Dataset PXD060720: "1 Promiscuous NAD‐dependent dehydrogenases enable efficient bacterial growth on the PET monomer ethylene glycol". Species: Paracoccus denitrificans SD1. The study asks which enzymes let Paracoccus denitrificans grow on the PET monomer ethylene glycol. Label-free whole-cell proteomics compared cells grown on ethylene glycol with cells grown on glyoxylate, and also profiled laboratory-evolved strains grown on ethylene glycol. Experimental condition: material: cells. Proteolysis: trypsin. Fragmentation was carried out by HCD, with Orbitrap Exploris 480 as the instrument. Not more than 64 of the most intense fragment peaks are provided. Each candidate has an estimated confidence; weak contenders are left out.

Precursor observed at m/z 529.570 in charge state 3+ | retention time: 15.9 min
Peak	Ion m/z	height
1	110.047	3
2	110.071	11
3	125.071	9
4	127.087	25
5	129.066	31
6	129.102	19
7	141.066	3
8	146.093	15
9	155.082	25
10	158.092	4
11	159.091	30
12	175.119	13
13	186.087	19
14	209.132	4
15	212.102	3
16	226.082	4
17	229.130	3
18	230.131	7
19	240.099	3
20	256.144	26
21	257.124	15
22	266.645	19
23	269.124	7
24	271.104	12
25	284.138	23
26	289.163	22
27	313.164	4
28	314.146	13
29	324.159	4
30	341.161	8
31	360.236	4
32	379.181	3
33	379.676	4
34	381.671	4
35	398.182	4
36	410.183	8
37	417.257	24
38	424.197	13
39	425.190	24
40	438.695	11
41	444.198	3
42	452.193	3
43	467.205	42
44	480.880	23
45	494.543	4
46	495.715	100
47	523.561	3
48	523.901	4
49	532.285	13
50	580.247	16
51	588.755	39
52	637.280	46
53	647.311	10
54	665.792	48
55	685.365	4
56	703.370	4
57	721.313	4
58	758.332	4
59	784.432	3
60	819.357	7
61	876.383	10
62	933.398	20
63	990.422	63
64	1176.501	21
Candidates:
#1 AGQGPWGGGGDDDKGGR | very strong, 99%
Formula: C64H95N23O25
Cleavages seen: 15 of 16
Source protein: Protein HflK (Pden_3670, A1B893)
Position in protein: 2-18
Observed mass: 1585.688 Da
Residues whose order the peaks leave open: none
Matched peaks:
y1 175.119
y3 289.163
y4 417.257
y4++ 209.132
y5 532.285
y5++ 266.645
y6 647.311
y6++ 324.159
y7++ 381.671
y8 819.357
y8++ 410.183
y9 876.383
y9++ 438.695
y10 933.398
y10++ 467.205
y11 990.422
y11++ 495.715
y12 1176.501
y12++ 588.755
y13++ 637.280
y14++ 665.792
y14+++ 444.198
y16++ 758.332
b2 129.066
b3 257.124
b4 314.146
y1-NH3 158.092
y15-NH3++ 721.313
b3-NH3 240.099
b6-NH3 580.247
a3 229.130
precursor-H2O+++ 523.561
internal-GP-CO 127.087
internal-GP 155.082
internal-GQ 186.087
internal-PW-CO 256.144
internal-PW 284.138
internal-GPW 341.161
internal-GPWG 398.182
W immonium 159.091